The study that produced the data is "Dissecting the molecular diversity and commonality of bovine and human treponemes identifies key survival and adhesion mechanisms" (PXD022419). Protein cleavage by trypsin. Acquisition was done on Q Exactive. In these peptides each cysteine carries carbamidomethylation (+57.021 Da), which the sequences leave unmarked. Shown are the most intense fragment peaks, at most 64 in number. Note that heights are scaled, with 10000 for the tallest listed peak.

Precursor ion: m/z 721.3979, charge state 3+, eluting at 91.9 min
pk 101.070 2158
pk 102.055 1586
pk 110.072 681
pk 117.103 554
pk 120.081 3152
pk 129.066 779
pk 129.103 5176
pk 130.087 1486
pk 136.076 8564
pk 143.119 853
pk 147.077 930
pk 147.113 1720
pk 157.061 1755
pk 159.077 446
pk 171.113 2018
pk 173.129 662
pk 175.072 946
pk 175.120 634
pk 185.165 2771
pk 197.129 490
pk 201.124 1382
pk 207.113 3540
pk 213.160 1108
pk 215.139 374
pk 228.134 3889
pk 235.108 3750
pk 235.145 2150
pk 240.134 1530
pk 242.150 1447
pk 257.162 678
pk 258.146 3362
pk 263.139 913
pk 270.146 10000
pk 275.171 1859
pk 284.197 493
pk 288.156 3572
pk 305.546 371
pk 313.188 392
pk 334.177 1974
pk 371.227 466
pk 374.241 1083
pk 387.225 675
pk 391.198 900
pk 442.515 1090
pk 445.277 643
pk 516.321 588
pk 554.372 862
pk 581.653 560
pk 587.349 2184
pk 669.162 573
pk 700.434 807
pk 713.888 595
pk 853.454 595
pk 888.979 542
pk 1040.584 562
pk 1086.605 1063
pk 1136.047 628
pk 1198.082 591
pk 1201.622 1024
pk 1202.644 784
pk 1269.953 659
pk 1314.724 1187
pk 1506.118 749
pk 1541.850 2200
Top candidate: SSLVAYVQLDEEKLAAAVQK
Assignment confidence: 99%
Formula: C96H160N24O32; Error: +4.1 ppm; Bonds covered: 14 of 19; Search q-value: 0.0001; From protein: AMP-dependent synthetase/ligase domain-containing protein (HMPREF9195_00215, A0AA87TH25); Position in protein: 464-483; Neutral mass: 2161.172 Da; Order not fixed by the main ion series: A5-Y6, V7-Q8, E11-K13
Annotated peaks:
pk 101.070 2158 <Imm-Q>
pk 102.055 1586 <Imm-E>
pk 110.072 681 <unknown>
pk 117.103 554 <unknown>
pk 120.081 3152 <unknown>
pk 129.066 779 <unknown>
pk 129.103 5176 <y1-H2O+>
pk 130.087 1486 <y1-NH3+>
pk 136.076 8564 <Imm-Y>
pk 143.119 853 <int VA-CO>
pk 147.077 930 <a2+>
pk 147.113 1720 <y1+>
pk 157.061 1755 <b2-H2O+>
pk 159.077 446 <unknown>
pk 171.113 2018 <int VA>
pk 173.129 662 <int SL-CO>
pk 175.072 946 <b2+>
pk 175.120 634 <unknown>
pk 185.165 2771 <int LV-CO>
pk 197.129 490 <unknown>
pk 201.124 1382 <int SL>
pk 207.113 3540 <int AY-CO>
pk 213.160 1108 <int LV>
pk 215.139 374 <unknown>
pk 228.134 3889 <int VQ>
pk 235.108 3750 <int AY>
pk 235.145 2150 <int YV-CO>
pk 240.134 1530 <unknown>
pk 242.150 1447 <int QL>
pk 257.162 678 <y2-H2O+>
pk 258.146 3362 <y2-NH3+>
pk 263.139 913 <int YV>
pk 270.146 10000 <b3-H2O+>
pk 275.171 1859 <y2+>
pk 284.197 493 <int LVA>
pk 288.156 3572 <b3+>
pk 305.546 371 <unknown>
pk 313.188 392 <int AAAV>
pk 334.177 1974 <int VAY>
pk 371.227 466 <int EKL>
pk 374.241 1083 <y3+>
pk 387.225 675 <b4+>
pk 391.198 900 <int YVQ>
pk 442.515 1090 <unknown>
pk 445.277 643 <y4+>
pk 516.321 588 <y5+>
pk 554.372 862 <unknown>
pk 581.653 560 <unknown>
pk 587.349 2184 <y6+>
pk 669.162 573 <unknown>
pk 700.434 807 <y7+>
pk 713.888 595 <unknown>
pk 853.454 595 <unknown>
pk 888.979 542 <unknown>
pk 1040.584 562 <unknown>
pk 1086.605 1063 <y10+>
pk 1136.047 628 <unknown>
pk 1198.082 591 <unknown>
pk 1201.622 1024 <y11+>
pk 1202.644 784 <unknown>
pk 1269.953 659 <unknown>
pk 1314.724 1187 <y12+>
pk 1506.118 749 <unknown>
pk 1541.850 2200 <y14+>